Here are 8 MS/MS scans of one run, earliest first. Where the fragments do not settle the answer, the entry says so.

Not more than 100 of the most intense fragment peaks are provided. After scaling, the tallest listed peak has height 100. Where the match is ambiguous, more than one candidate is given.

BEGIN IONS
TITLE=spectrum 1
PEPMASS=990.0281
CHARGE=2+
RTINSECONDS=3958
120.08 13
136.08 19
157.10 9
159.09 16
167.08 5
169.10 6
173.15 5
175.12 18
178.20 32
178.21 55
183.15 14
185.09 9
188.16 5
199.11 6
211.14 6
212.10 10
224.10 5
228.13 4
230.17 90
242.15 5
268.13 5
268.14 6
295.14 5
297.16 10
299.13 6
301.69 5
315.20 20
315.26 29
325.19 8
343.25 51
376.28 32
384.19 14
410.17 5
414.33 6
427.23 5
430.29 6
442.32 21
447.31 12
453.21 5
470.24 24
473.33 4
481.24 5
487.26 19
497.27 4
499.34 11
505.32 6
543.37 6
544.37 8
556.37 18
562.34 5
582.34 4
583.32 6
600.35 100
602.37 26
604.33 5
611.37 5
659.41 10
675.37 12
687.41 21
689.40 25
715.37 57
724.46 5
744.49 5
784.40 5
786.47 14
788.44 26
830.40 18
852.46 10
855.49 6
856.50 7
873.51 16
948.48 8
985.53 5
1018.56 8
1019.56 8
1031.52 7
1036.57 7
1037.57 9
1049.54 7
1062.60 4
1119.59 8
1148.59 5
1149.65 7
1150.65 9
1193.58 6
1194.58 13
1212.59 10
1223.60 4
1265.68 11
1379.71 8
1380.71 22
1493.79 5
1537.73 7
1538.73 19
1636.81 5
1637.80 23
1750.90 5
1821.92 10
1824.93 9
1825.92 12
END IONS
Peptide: (tmt)-LVGGMVSYLN(deam)DLPSQR 0.99
Calculated mass: 1978.0397 Da
Mass error: +1.0 ppm
Labelled peaks:
ion	m/z
y(1)	175.12
y(4)	487.26
y(5)	600.35
y(6)	715.37
y(7)	830.40
y(10)	1193.58
y(14)	1537.73
y(15)	1636.81
b(1)	343.25
b(2)	442.32
b(3)	499.34
b(4)	556.37
b(5)	687.41
b(6)	786.47
b(7)	873.51
b(8)	1036.57
b(9)	1149.65
b(11)	1379.71
y(4)-NH3	470.24
y(5)-H2O	582.34
y(5)-NH3	583.32
b(7)-H2O	855.49
b(8)-H2O	1018.56
a(1)	315.26
a(2)	414.33
a(5)	659.41
imm(Y)	136.08
cleaved tag	230.17
b(7)-H2O iso1	856.50
b(8)-H2O iso1	1019.56

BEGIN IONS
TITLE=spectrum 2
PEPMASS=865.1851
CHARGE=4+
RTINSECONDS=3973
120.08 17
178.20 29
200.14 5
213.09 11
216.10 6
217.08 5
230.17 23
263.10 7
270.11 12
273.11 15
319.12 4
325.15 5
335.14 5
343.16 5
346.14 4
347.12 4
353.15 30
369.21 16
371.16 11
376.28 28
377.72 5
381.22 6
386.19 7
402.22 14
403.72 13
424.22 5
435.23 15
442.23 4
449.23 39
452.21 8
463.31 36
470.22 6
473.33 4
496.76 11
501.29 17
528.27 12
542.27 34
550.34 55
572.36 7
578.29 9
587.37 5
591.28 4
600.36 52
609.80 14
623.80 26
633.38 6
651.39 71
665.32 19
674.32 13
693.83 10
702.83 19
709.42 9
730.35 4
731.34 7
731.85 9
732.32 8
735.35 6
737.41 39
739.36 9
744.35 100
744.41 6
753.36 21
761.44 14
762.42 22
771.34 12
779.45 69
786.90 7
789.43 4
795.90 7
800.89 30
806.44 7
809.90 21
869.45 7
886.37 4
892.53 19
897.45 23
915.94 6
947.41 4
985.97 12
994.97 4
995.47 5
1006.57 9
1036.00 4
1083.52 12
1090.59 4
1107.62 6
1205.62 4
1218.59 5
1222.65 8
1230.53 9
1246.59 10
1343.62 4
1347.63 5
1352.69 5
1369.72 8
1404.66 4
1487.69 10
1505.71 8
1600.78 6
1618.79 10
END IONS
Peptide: (tmt)-GDVVHC(cam)WYTGTLPDGTVFDTNIQTSSK(tmt) as its M+1 isotope 0.99
Calculated mass: 3455.7073 Da
Taxon: Mus musculus
Labelled peaks:
ion	m/z
y(1)	376.28
y(2)	463.31
y(3)	550.34
y(4)	651.39
y(5)	779.45
y(6)	892.53
y(7)	1006.57
y(8)	1107.62
y(9)	1222.65
y(10)	1369.72
b(2)	402.22
b(3)	501.29
b(4)	600.36
b(5)	737.41
b(5) 2+	369.21
b(6)	897.45
b(6) 2+	449.23
b(7)	1083.52
b(7) 2+	542.27
b(8)	1246.59
b(8) 2+	623.80
b(9)	1347.63
b(9) 2+	674.32
b(10)	1404.66
b(10) 2+	702.83
b(11)	1505.71
b(11) 2+	753.36
b(12)	1618.79
b(12) 2+	809.90
b(14) 2+	915.94
b(16) 2+	994.97
y(4)-H2O	633.38
y(5)-H2O	761.44
y(5)-NH3	762.42
y(5)-H2O 2+	381.22
y(8)-NH3	1090.59
y(9)-NH3	1205.62
y(10)-NH3	1352.69
b(9)-H2O 2+	665.32
b(10)-H2O 2+	693.83
b(11)-H2O	1487.69
b(11)-H2O 2+	744.35
b(12)-H2O	1600.78
b(12)-H2O 2+	800.89
b(16)-H2O 2+	985.97
a(4)	572.36
a(5)	709.42
a(6)	869.45
a(8)	1218.59
internal PD	213.09
internal TN	216.10
internal DT	217.08
internal FD	263.10
internal PDG	270.11
internal C(cam)W-CO	319.12
internal C(cam)W	347.12
internal PDGT	371.16
internal PDGTV	470.22
imm(F)	120.08
cleaved tag	230.17
b(16) 2+ iso1	995.47

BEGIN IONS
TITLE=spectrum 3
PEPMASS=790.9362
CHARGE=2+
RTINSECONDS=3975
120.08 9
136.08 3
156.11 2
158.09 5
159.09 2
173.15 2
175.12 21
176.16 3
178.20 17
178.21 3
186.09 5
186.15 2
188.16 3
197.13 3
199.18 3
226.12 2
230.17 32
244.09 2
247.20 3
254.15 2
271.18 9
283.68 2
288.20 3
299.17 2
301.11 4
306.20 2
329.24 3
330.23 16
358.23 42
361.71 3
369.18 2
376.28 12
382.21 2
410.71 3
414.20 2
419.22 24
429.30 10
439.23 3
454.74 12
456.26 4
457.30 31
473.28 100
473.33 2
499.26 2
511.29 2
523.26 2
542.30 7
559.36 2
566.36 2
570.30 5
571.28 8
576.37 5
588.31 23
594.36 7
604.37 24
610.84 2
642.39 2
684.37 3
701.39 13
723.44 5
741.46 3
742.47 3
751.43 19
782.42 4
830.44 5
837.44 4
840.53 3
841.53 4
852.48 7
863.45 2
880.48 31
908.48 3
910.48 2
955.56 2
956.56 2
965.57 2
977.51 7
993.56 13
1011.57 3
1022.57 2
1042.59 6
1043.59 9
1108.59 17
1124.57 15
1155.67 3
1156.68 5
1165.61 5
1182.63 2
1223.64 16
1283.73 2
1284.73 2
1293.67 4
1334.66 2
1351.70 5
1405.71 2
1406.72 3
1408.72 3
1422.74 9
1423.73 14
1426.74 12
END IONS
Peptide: (tmt)-QVFFELN(deam)GQLR 0.99
Calculated mass: 1579.8561 Da
Mass error: +1.1 ppm
Labelled peaks:
ion	m/z
y(1)	175.12
y(2)	288.20
y(4)	473.28
y(5)	588.31
y(6)	701.39
y(7)	830.44
y(8)	977.51
y(9)	1124.57
y(10)	1223.64
b(1)	358.23
b(2)	457.30
b(3)	604.37
b(4)	751.43
b(5)	880.48
b(6)	993.56
b(7)	1108.59
b(8)	1165.61
b(9)	1293.67
y(1)-NH3	158.09
y(2)-NH3	271.18
y(4)-NH3	456.26
y(5)-NH3	571.28
y(6)-NH3	684.37
b(5)-NH3	863.45
a(1)	330.23
a(2)	429.30
a(3)	576.37
a(4)	723.44
a(5)	852.48
a(6)	965.57
precursor-NH3 2+	782.42
internal GQ	186.09
internal GQL	299.17
internal N(deam)GQ	301.11
internal LN(deam)GQ	414.20
internal VFFE	523.26
imm(F)	120.08
cleaved tag	230.17

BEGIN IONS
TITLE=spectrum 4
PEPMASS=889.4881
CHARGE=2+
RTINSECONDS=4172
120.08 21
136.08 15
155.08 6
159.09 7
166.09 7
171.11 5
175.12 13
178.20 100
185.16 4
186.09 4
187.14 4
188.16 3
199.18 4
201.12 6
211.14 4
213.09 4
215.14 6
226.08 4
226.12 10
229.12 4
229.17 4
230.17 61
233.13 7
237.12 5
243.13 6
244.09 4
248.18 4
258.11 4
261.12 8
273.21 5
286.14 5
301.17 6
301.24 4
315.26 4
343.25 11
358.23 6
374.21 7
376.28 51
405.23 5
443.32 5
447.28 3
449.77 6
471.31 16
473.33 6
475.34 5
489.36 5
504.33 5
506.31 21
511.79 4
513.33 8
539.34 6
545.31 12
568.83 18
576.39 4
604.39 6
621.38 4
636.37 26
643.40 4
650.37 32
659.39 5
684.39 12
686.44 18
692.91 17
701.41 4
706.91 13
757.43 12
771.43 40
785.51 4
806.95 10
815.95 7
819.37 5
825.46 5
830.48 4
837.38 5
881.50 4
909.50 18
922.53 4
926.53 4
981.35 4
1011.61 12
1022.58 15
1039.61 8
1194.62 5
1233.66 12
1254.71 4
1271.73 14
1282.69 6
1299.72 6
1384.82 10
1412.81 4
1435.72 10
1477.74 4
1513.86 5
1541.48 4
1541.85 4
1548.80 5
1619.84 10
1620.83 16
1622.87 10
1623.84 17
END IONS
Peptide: (tmt)-LSDRPQLPYLEAF 0.99
Calculated mass: 1776.9613 Da
Mass error: +0.2 ppm
Labelled peaks:
ion	m/z
y(1)	166.09
y(2)	237.12
y(10)	1233.66
y(12)	1435.72
b(1)	343.25
b(3)	545.31
b(4)	701.41
b(6)	926.53
b(7)	1039.61
b(8) 2+	568.83
b(9)	1299.72
b(9) 2+	650.37
b(10)	1412.81
b(10) 2+	706.91
b(11)	1541.85
b(11) 2+	771.43
b(12) 2+	806.95
b(4)-NH3	684.39
b(6)-NH3	909.50
b(7)-NH3	1022.58
b(7)-NH3 2+	511.79
b(9)-NH3	1282.69
a(1)	315.26
a(7)	1011.61
a(9)	1271.73
a(10)	1384.82
a(11)	1513.86
internal LPY	374.21
imm(F)	120.08
imm(Y)	136.08
cleaved tag	230.17

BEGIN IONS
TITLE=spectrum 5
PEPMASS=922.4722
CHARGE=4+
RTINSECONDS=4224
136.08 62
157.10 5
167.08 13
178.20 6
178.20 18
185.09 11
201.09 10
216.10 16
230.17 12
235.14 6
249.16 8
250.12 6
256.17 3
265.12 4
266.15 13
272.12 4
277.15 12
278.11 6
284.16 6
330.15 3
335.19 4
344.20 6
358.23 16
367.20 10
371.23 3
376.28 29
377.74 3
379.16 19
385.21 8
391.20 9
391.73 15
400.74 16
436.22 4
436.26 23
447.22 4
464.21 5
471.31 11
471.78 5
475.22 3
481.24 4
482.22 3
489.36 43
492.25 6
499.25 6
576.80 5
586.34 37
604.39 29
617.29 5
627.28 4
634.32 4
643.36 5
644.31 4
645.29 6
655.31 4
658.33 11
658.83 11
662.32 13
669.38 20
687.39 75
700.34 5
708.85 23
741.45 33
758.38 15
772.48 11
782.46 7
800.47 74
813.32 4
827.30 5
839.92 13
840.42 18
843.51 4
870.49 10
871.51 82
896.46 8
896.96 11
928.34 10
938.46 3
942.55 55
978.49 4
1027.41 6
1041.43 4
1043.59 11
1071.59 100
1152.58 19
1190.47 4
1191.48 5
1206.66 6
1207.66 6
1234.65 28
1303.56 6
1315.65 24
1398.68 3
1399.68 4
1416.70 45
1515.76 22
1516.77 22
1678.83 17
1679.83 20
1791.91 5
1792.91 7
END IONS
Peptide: (tmt)-QIDTLAAEYPSVTNYLYVTYN(-nh3)GQEHDIK(tmt) 0.70
Labelled peaks:
ion	m/z
y(1)	376.28
y(2)	489.36
y(3)	604.39
y(4)	741.45
y(4) 2+	371.23
y(5)	870.49
y(8)	1152.58
y(8) 2+	576.80
y(9)	1315.65
y(9) 2+	658.33
y(10)	1416.70
y(10) 2+	708.85
y(11)	1515.76
y(11) 2+	758.38
y(12)	1678.83
y(12) 2+	839.92
y(13)	1791.91
y(13) 2+	896.46
b(1)	358.23
b(2)	471.31
b(3)	586.34
b(4)	687.39
b(5)	800.47
b(6)	871.51
b(7)	942.55
b(8)	1071.59
b(9)	1234.65
y(10)-H2O	1398.68
y(10)-NH3	1399.68
y(10)-NH3 2+	700.34
b(4)-H2O	669.38
b(5)-H2O	782.46
a(5)	772.48
a(6)	843.51
a(8)	1043.59
a(9)	1206.66
internal PS-CO	157.10
internal PS-H2O	167.08
internal PS	185.09
internal AE	201.09
internal TN	216.10
internal YL-CO	249.16
internal NY-CO	250.12
internal LAA	256.17
internal TY	265.12
internal PSV-H2O	266.15
internal AAE	272.12
internal YL	277.15
internal NY	278.11
internal PSV	284.16
internal TNY	379.16
internal LAAE	385.21
internal NYL	391.20
internal YPSV	447.22
internal TNYL	492.25
internal PSVTN	499.25
internal PSVTNY	662.32
imm(Y)	136.08
cleaved tag	230.17
y(9) 2+ iso1	658.83
y(12) 2+ iso1	840.42
y(13) 2+ iso1	896.96
a(9) iso1	1207.66
y(11) iso1	1516.77
y(12) iso1	1679.83
y(13) iso1	1792.91

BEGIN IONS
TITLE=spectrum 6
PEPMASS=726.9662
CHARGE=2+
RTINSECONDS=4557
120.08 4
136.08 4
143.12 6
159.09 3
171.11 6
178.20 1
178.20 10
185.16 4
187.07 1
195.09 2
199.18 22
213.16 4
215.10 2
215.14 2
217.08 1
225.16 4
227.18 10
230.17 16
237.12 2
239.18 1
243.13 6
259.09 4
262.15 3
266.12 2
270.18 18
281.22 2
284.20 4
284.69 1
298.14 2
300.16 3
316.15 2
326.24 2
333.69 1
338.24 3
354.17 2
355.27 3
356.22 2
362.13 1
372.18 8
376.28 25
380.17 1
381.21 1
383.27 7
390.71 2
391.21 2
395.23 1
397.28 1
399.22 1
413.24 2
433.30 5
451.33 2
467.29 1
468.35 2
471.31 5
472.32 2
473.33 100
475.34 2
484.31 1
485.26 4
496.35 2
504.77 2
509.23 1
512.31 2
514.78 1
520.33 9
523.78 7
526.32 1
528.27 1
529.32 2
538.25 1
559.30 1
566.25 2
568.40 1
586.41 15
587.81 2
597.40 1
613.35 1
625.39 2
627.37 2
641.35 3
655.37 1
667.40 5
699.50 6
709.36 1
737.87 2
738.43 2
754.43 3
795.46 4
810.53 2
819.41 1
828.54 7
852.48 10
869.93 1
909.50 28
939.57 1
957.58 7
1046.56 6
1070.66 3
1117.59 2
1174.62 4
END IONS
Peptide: GIVLLEELLPK(tmt) 0.99
Calculated mass: 1451.9166 Da
Mass error: +0.9 ppm
Taxon: Mus musculus
Labelled peaks:
ion	m/z
y(1)	376.28
y(2)	473.33
y(3)	586.41
y(4)	699.50
y(5)	828.54
y(6)	957.58
y(7)	1070.66
b(2)	171.11
b(3)	270.18
b(4)	383.27
b(5)	496.35
b(6)	625.39
b(7)	754.43
y(3)-H2O	568.40
y(5)-H2O	810.53
y(6)-H2O	939.57
a(2)	143.12
a(4)	355.27
a(5)	468.35
a(6)	597.40
internal IV-CO	185.16
internal LL-CO	199.18
internal IV	213.16
internal LE-CO	215.14
internal LL	227.18
internal LE	243.13
internal EE	259.09
internal IVL	326.24
internal LEE-H2O	354.17
internal LLE	356.22
internal LEE	372.18
internal LLEE	485.26
cleaved tag	230.17

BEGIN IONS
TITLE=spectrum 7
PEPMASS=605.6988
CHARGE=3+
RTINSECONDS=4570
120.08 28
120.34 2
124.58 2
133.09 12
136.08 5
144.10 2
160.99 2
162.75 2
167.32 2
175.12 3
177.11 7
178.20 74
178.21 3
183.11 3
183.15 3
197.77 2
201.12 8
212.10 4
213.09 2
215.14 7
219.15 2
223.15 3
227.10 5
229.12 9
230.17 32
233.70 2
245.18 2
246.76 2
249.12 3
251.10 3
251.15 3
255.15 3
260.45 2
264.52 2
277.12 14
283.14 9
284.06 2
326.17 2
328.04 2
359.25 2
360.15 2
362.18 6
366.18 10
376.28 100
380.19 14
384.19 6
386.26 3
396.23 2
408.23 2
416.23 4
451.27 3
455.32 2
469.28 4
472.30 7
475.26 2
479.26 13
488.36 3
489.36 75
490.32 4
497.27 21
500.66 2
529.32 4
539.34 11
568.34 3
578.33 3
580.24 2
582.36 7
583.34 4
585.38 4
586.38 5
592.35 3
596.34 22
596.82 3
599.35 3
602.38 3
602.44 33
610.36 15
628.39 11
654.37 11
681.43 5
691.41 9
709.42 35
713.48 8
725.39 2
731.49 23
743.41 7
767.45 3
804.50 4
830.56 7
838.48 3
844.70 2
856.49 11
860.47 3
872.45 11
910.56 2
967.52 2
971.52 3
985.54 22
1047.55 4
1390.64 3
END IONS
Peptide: IPGGATLVFEVELLK(tmt) 0.99
Calculated mass: 1814.0756 Da
Mass error: -0.6 ppm
Taxon: Mus musculus
Labelled peaks:
ion	m/z
y(1)	376.28
y(2)	489.36
y(2) 2+	245.18
y(3)	602.44
y(4)	731.49
y(5)	830.56
b(5)	396.23
b(6)	497.27
b(7)	610.36
b(8)	709.42
b(9)	856.49
b(10)	985.54
y(1)-NH3	359.25
y(4)-H2O	713.48
b(6)-H2O	479.26
b(7)-H2O	592.35
b(8)-H2O	691.41
b(9)-H2O	838.48
b(10)-H2O	967.52
a(2)	183.15
a(6)	469.28
a(7)	582.36
a(8)	681.43
internal EV-CO	201.12
internal PGG	212.10
internal TL	215.14
internal EV	229.12
internal FE-CO	249.12
internal FE	277.12
internal PGGA	283.14
internal PGGAT	384.19
imm(F)	120.08
cleaved tag	230.17

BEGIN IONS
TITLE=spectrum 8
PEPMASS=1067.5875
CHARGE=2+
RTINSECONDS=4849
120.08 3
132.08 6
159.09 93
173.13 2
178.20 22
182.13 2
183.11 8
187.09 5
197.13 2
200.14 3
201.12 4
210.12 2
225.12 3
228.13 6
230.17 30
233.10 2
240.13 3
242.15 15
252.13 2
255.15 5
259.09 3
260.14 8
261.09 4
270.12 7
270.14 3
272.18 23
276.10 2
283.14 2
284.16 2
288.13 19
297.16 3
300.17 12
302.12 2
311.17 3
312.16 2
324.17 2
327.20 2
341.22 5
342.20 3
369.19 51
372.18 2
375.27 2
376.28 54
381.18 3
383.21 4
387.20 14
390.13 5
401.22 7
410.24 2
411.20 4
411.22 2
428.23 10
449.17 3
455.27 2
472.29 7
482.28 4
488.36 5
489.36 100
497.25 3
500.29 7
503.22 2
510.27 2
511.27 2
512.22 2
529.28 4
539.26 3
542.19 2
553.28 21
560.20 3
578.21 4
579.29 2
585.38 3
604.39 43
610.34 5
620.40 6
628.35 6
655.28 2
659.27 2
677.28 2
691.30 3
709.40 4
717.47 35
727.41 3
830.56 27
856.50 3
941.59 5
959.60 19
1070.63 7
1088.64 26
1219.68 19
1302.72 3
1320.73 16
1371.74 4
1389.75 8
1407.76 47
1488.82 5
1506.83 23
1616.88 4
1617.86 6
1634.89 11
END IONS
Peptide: VTWIQVSTMEELLDLK(tmt) 0.99
Calculated mass: 2133.1594 Da
Mass error: +0.5 ppm
Taxon: Mus musculus
Labelled peaks:
ion	m/z
y(1)	376.28
y(2)	489.36
y(3)	604.39
y(4)	717.47
y(5)	830.56
y(6)	959.60
y(7)	1088.64
y(8)	1219.68
y(9)	1320.73
y(10)	1407.76
y(11)	1506.83
y(12)	1634.89
b(2)	201.12
b(3)	387.20
b(4)	500.29
b(5)	628.35
b(6)	727.41
y(6)-H2O	941.59
y(7)-H2O	1070.63
y(9)-H2O	1302.72
y(10)-H2O	1389.75
y(11)-H2O	1488.82
y(12)-H2O	1616.88
y(12)-NH3	1617.86
b(2)-H2O	183.11
b(3)-H2O	369.19
b(4)-H2O	482.28
b(6)-H2O	709.40
a(2)	173.13
a(4)	472.29
internal QV-CO	200.14
internal QV	228.13
internal TM	233.10
internal IQ	242.15
internal EE	259.09
internal TW-CO	260.14
internal ME	261.09
internal TW-H2O	270.12
internal WI-CO	272.18
internal TW	288.13
internal WI	300.17
internal IQV	341.22
internal LLD	342.20
internal EEL	372.18
internal TWI-H2O	383.21
internal MEE	390.13
internal TWI	401.22
internal WIQ	428.23
internal STME	449.17
internal MEEL	503.22
internal TWIQ	529.28
imm(W)	159.09
cleaved tag	230.17

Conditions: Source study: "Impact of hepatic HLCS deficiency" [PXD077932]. Sample organism: Mus musculus. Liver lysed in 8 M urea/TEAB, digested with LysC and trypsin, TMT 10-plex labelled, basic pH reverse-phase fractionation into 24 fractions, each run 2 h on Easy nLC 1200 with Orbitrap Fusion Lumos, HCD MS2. Recorded for this sample: run type: fraction series; material: liver; genotype: Hlcs floxed; time: 24 h fasted; tmt mix: eGFP-injected control and iCre-injected Hlcs liver knockout; fraction: 6. Digestion protease: trypsin. Instrument used: Orbitrap Fusion Lumos. Fragmentation used: HCD.